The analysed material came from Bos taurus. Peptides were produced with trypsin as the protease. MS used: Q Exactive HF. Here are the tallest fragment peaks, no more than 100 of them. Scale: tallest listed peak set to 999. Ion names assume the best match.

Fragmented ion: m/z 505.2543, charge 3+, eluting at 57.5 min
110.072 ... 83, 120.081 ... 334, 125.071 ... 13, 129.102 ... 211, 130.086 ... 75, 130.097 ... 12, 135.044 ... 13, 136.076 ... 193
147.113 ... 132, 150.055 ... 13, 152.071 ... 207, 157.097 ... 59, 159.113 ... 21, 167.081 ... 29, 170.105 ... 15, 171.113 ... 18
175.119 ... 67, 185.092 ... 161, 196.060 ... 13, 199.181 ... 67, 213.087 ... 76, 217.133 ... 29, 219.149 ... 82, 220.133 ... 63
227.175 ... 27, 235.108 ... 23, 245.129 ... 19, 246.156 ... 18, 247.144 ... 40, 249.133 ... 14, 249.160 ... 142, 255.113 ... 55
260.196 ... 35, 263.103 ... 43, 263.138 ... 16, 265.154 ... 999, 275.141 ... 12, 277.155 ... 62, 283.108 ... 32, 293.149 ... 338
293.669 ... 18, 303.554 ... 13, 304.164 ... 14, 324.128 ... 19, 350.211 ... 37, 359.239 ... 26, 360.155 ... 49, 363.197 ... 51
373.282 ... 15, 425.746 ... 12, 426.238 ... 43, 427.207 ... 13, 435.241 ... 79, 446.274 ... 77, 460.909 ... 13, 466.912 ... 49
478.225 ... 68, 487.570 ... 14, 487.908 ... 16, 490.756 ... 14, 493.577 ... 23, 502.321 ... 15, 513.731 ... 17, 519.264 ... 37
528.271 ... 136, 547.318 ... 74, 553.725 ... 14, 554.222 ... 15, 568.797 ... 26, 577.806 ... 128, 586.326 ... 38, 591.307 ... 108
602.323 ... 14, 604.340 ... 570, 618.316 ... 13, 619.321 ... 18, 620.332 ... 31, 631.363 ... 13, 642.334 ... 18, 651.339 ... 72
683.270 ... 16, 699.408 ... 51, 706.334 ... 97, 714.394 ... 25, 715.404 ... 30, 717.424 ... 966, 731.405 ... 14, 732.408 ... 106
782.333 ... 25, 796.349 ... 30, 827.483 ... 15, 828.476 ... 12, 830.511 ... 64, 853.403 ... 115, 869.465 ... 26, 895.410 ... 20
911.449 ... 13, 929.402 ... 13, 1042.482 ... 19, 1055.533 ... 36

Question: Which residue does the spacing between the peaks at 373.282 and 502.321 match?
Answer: That is a gap of 129.039, so it matches glutamate (E) (residue mass 129.043).

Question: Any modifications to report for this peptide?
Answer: No.

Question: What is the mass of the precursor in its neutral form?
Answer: Multiplying (m/z − 1.00728) by 3 gives a neutral mass of 1512.741 Da.

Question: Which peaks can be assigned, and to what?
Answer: 147.113 = y1 +K, 260.196 = y2 +L, 373.282 = y3 +I, 502.321 = y4 +E, 631.363 = y5 +E, 732.408 = y6 +T, 869.465 = y7 +H, 435.241 = y7++, 1055.533 = y9 +GE, 528.271 = y9++, 577.806 = y10++ +V, 651.339 = y11++ +F, 466.912 = y12+++ +P, 213.087 = b2 +DP, 360.155 = b3 +F, 129.102 = y1-H2O, 130.086 = y1-NH3, 714.394 = y6-H2O, 426.238 = y7-H2O++, 490.756 = y8-H2O++, 519.264 = y9-H2O++, 568.797 = y10-H2O++, 642.334 = y11-H2O++, 185.092 = a2, 304.164 = int FVG, 324.128 = int GEH, 110.072 = immonium H, 120.081 = immonium F

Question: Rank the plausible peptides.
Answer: DPFVGEHTEEILK - very strong